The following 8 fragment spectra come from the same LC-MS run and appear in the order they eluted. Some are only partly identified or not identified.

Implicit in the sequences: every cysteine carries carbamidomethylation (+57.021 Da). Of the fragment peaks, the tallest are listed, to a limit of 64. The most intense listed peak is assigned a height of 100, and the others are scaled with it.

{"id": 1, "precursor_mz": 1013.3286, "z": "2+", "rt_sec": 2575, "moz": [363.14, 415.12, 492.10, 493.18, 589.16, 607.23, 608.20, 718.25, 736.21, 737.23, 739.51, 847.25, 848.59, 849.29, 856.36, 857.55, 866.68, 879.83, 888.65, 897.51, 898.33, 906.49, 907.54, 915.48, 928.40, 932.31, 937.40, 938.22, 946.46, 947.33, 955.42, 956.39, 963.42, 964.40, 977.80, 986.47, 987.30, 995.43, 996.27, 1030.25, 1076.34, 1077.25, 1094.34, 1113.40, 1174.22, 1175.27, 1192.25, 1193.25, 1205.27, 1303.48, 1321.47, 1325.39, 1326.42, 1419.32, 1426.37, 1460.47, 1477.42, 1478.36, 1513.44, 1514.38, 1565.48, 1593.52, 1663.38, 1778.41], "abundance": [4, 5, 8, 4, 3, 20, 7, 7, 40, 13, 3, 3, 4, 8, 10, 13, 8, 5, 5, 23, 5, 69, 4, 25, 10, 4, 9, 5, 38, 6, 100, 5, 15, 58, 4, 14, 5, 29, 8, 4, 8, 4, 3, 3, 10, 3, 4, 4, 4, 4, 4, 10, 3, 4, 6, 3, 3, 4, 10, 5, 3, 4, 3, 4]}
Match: ESS[Phospho]ESTNT[Phospho]T[Phospho]IEDEDTK
Conf.: 30%
Lower-ranked matches: ESS[Phospho]EST[Phospho]NTT[Phospho]IEDEDTK (15%); ES[Phospho]SESTNT[Phospho]T[Phospho]IEDEDTK (15%); ESSES[Phospho]TNT[Phospho]T[Phospho]IEDEDTK (10%); something unlisted (30%)
The doubt is over which residue is modified.
Neutral mass: 2024.643 Da
Peak assignments for the leading candidate:
mz,ion
363.14,y3
415.12,b4-H3PO4
492.10,y4
589.16,y5-H2O
607.23,y5
608.20,y5 isotope
718.25,y6-H2O
736.21,y6
737.23,y6 isotope
849.29,y7
856.36,y14-H3PO4²⁺
932.31,y8-H3PO4
964.40,precursor-H3PO4²⁺
1030.25,y8
1113.40,y9-H3PO4
1192.25,b10-H3PO4
1321.47,b11-H3PO4
1325.39,y10
1326.42,y10 isotope
1419.32,b11
1426.37,y11
1513.44,y12
1514.38,y12 isotope
1565.48,b13-H3PO4
1663.38,b13
1778.41,b14

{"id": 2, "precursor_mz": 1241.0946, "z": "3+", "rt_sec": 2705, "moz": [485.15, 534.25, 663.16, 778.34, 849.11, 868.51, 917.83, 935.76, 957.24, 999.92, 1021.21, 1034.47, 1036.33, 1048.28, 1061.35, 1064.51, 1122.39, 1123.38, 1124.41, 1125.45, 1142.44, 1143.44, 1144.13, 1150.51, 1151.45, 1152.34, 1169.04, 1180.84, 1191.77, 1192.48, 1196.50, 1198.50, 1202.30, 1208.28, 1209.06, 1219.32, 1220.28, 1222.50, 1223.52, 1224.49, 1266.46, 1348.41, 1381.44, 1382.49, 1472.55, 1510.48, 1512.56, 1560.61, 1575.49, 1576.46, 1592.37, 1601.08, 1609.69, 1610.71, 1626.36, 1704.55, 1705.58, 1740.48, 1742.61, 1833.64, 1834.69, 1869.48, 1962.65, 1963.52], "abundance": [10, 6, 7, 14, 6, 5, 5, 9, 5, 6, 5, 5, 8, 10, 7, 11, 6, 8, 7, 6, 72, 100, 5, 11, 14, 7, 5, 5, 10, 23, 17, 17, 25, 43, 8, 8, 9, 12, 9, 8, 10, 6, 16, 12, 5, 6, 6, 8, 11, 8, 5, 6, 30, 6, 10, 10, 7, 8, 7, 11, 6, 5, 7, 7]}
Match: EPEM[Oxidation]PGPREES[Phospho]EEEEEDDEDDDEEDEEEEK picked at isotope +1
Conf.: 99%
Modified residues: oxidation on M4 and phosphorylation on S11
Calculated mass: 3719.2633 Da
Protein match: Protein DEK (Dek, Q7TNV0)
Residues: 23-52
Neutral mass: 3720.262 Da (M+1 peak)
Peak assignments:
mz,ion
485.15,b4-H2O
534.25,y4
663.16,y5
778.34,y6
935.76,y15²⁺
1036.33,y8
1048.28,b17²⁺
1064.51,y17²⁺
1150.51,b10-H2O
1151.45,y9
1152.34,y9 isotope
1208.28,precursor-H3PO4³⁺
1219.32,b20-H2O²⁺ or b20-NH3²⁺
1266.46,y10
1381.44,y11
1382.49,y11 isotope
1510.48,y12
1560.61,y26-H3PO4²⁺
1575.49,b13-H2O
1576.46,b13-H2O isotope
1609.69,y26²⁺ or b27-H3PO4²⁺
1704.55,b14-H2O
1740.48,y14
1833.64,b15-H2O
1869.48,y15
1962.65,b16-H2O
1963.52,b16-H2O isotope

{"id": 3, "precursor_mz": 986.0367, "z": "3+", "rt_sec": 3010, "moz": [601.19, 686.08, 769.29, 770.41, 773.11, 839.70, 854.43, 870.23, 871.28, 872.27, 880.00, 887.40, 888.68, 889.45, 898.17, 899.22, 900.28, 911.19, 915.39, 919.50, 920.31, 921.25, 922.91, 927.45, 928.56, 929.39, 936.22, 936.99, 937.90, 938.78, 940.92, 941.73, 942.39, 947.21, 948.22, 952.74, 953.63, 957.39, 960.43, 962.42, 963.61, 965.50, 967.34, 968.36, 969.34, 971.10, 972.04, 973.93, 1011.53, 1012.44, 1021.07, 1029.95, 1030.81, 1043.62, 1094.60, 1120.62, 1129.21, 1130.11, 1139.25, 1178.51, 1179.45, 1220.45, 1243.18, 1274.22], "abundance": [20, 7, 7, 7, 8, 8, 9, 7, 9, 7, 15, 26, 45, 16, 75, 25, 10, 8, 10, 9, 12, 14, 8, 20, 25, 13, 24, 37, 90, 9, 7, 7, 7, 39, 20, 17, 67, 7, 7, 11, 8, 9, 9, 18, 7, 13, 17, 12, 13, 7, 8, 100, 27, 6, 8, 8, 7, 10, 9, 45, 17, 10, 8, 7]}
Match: EAAEAEPAEPSS[Phospho]PAAEAEGAS[Phospho]ASSTSS[Phospho]PK
Conf.: 30%
Lower-ranked matches: EAAEAEPAEPSS[Phospho]PAAEAEGASAS[Phospho]STSS[Phospho]PK (10%); EAAEAEPAEPSS[Phospho]PAAEAEGASASS[Phospho]TSS[Phospho]PK (5%); EAAEAEPAEPSS[Phospho]PAAEAEGAS[Phospho]ASSTS[Phospho]SPK (5%); something unlisted (50%)
The doubt is over which residue is modified.
Neutral mass: 2955.088 Da
Peak assignments for the leading candidate:
mz,ion
601.19,b6
769.29,b8
770.41,y15²⁺
773.11,y7
854.43,y17²⁺
898.17,b9
899.22,b9 isotope
937.90,y18²⁺ or b19²⁺
953.63,precursor-H3PO4³⁺
1011.53,y9
1012.44,y9 isotope
1029.95,y20²⁺
1043.62,b22-H3PO4²⁺
1094.60,y21²⁺
1130.11,y22²⁺
1139.25,y11
1178.51,y23²⁺
1243.18,y24²⁺

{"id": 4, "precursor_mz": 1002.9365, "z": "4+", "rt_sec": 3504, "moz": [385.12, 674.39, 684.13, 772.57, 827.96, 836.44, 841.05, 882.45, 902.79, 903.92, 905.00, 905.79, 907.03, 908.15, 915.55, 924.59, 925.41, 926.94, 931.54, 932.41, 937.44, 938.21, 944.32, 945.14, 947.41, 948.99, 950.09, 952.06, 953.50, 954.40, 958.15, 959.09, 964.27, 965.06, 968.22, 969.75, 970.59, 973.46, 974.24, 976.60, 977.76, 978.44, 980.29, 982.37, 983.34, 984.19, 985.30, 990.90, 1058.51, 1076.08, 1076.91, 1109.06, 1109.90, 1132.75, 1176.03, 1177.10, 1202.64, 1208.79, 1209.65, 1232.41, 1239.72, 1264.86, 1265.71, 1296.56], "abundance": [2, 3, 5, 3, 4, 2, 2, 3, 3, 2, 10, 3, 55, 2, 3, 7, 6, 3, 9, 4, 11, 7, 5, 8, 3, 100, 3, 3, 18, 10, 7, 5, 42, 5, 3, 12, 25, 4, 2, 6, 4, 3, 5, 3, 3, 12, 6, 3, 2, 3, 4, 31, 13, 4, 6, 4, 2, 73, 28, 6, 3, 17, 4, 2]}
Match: TDPAPMAPPPRGEEEEEEEEDEPVPEAPS[Phospho]PTQERR picked at isotope +1
Conf.: 60%
Lower-ranked matches: TDPAPMAPPPRGEEEEEEEEDEPVPEAPSPT[Phospho]QERR picked at isotope +1 (5%); something unlisted (35%)
The doubt is over which residue is modified.
Neutral mass: 4007.717 Da (M+1 peak)
Peak assignments for the leading candidate:
mz,ion
385.12,b4
953.50,y7
954.40,y7 isotope
1109.06,y28³⁺
1208.79,y31³⁺
1264.86,y33³⁺

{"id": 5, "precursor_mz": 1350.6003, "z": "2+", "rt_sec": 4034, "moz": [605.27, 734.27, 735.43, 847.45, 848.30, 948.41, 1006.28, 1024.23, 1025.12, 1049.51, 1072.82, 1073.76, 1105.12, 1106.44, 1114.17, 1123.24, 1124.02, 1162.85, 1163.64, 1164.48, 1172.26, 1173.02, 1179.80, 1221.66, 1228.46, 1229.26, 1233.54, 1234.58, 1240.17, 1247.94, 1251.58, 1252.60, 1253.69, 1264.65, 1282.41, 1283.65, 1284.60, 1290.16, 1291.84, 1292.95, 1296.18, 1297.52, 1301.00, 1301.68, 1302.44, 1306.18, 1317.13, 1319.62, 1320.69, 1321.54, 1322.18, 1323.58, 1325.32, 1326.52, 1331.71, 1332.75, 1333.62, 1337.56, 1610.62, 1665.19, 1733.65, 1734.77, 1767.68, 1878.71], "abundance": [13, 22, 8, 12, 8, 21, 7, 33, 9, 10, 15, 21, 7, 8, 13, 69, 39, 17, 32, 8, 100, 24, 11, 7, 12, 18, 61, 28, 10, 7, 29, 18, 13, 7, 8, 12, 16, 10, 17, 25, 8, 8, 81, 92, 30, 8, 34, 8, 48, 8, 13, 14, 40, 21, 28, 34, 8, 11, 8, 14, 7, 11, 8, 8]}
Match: ENIPTPALESTES[Phospho]SNTTIEDEDVK picked at isotope +1
Conf.: 35%
Lower-ranked matches: ENIPTPALESTESS[Phospho]NTTIEDEDVK picked at isotope +1 (25%); ENIPTPALES[Phospho]TESSNTTIEDEDVK picked at isotope +1 (25%); ENIPTPALEST[Phospho]ESSNTTIEDEDVK picked at isotope +1 (5%)
The doubt is over which residue is modified.
Protein match: Calcium/calmodulin-dependent protein kinase II, delta (Camk2d, F6RWZ9)
Residues: 12-35
Neutral mass: 2699.186 Da (M+1 peak)
Peak assignments for the leading candidate:
mz,ion
605.27,y5
734.27,y6
735.43,y6 isotope
847.45,y7
848.30,y7 isotope
948.41,y8 or b9-NH3
1024.23,y19-H3PO4²⁺ or y18²⁺
1049.51,y9
1072.82,y19²⁺
1123.24,y21-H3PO4²⁺ or y20²⁺
1163.64,y10
1164.48,y10 isotope
1172.26,y21²⁺
1179.80,y22-H3PO4²⁺
1228.46,y22²⁺
1233.54,y11-NH3
1234.58,y11-NH3 isotope
1264.65,b12-H2O
1282.41,b12
1301.00,precursor-H3PO4²⁺
1319.62,y12-H3PO4
1733.65,b16-H2O
1734.77,y15 or b16-NH3
1878.71,y17-H3PO4

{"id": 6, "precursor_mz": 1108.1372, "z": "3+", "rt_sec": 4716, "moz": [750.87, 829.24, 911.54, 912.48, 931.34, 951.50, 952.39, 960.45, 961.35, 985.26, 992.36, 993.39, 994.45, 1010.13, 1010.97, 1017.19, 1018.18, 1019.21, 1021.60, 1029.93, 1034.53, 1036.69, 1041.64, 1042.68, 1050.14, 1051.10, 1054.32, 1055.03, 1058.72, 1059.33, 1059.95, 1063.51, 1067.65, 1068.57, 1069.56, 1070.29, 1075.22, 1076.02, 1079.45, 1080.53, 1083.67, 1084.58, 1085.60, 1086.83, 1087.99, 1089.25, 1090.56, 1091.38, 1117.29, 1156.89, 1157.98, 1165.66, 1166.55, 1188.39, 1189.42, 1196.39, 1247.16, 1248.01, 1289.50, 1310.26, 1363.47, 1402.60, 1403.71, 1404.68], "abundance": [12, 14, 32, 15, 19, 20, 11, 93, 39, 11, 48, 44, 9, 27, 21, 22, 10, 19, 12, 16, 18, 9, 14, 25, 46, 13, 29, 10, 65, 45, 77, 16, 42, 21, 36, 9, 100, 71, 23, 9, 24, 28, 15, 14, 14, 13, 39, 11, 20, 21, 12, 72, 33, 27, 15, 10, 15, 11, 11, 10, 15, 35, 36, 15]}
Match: HFTEQWYPVTLPTGS[Phospho]GGSGGM[Oxidation]GSGGGGGSGGGSGGK picked at isotope +1
Conf.: 25%
Lower-ranked matches: HFTEQWYPVTLPTGSGGS[Phospho]GGM[Oxidation]GSGGGGGSGGGSGGK picked at isotope +1 (25%); HFTEQWYPVTLPTGSGGSGGM[Oxidation]GS[Phospho]GGGGGSGGGSGGK picked at isotope +1 (15%); HFTEQWYPVTLPT[Phospho]GSGGSGGM[Oxidation]GSGGGGGSGGGSGGK picked at isotope +1 (10%); something unlisted (25%)
The doubt is over which residue is modified.
Neutral mass: 3321.390 Da (M+1 peak)
Peak assignments for the leading candidate:
mz,ion
829.24,b6
911.54,y25-H3PO4²⁺ or y24²⁺
960.45,y25²⁺
992.36,b7
1021.60,b20-H3PO4²⁺
1067.65,y27²⁺
1075.22,precursor-H3PO4³⁺
1117.29,y28²⁺
1165.66,y29²⁺
1188.39,b9
1189.42,b9 isotope
1247.16,y30²⁺
1289.50,b10
1402.60,b11

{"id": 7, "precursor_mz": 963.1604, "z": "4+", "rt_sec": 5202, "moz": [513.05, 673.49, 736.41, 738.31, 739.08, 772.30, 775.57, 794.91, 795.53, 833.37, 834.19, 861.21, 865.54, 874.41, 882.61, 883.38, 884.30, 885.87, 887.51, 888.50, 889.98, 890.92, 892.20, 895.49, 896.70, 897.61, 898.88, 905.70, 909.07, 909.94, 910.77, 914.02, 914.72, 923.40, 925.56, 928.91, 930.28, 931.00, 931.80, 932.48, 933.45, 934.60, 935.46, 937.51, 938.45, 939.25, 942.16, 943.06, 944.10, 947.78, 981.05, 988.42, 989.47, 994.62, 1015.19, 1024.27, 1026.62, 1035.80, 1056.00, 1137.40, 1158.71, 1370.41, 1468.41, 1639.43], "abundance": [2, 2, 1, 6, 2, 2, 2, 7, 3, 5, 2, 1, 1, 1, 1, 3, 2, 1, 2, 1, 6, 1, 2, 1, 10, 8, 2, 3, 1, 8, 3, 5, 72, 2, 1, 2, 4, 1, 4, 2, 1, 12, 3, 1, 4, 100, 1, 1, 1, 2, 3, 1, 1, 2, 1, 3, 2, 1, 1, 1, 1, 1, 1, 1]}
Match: RAEETGMS[Phospho]S[Phospho]EDDGLPRS[Phospho]PPEMSLLHDVGPGTTIK
Conf.: 45%
Lower-ranked matches: RAEET[Phospho]GMSS[Phospho]EDDGLPRS[Phospho]PPEMSLLHDVGPGTTIK (15%); RAEET[Phospho]GMS[Phospho]SEDDGLPRS[Phospho]PPEMSLLHDVGPGTTIK (10%); RAEETGMS[Phospho]S[Phospho]EDDGLPRSPPEMS[Phospho]LLHDVGPGTTIK (5%); something unlisted (25%)
The doubt is over which residue is modified.
Neutral mass: 3848.612 Da
Peak assignments for the leading candidate:
mz,ion
738.31,y20³⁺
833.37,y23³⁺
887.51,y9
888.50,y9 isotope
896.70,y17²⁺
909.94,b24-H3PO4³⁺
914.72,y25³⁺
981.05,b17-H3PO4²⁺

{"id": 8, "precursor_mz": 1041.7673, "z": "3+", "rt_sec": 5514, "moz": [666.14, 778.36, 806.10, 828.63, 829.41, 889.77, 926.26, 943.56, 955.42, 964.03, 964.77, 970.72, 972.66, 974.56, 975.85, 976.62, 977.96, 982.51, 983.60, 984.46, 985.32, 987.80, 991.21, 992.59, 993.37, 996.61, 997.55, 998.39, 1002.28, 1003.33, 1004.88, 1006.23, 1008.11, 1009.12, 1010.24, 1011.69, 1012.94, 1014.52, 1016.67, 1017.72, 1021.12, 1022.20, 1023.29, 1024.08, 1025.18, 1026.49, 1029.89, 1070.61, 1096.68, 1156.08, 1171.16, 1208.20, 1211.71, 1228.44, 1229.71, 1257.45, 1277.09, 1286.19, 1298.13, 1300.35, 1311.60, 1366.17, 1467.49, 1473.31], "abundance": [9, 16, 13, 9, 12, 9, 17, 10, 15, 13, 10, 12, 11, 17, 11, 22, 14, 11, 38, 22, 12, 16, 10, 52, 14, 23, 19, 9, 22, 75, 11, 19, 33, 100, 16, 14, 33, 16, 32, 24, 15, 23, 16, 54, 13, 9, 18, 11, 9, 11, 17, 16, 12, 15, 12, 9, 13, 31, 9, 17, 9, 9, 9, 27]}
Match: QPLQFHVFDAEDGATS[Phospho]PSSDTFLGSTEC
Conf.: 40%
Lower-ranked matches: QPLQFHVFDAEDGATSPS[Phospho]SDTFLGSTEC (5%); something unlisted (55%)
The doubt is over which residue is modified.
Neutral mass: 3122.280 Da
Peak assignments for the leading candidate:
mz,ion
666.14,y6
778.36,b14²⁺
955.42,b18-H3PO4²⁺
1009.12,precursor-H3PO4³⁺
1156.08,b21²⁺
1229.71,b22²⁺
1286.19,b23²⁺
1467.49,y13
1473.31,b27²⁺

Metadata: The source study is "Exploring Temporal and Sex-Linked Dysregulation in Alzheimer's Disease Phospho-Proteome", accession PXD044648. Material from Mus musculus was analysed. Sample conditions: material: hippocampus; time: 9 months of age; extract: TiO2-enriched phosphopeptides. The peptides result from digestion with trypsin. MS/MS on LTQ Orbitrap Elite, fragmentation by CID. Fragments were measured at unit resolution, so match them within 0.5 m/z.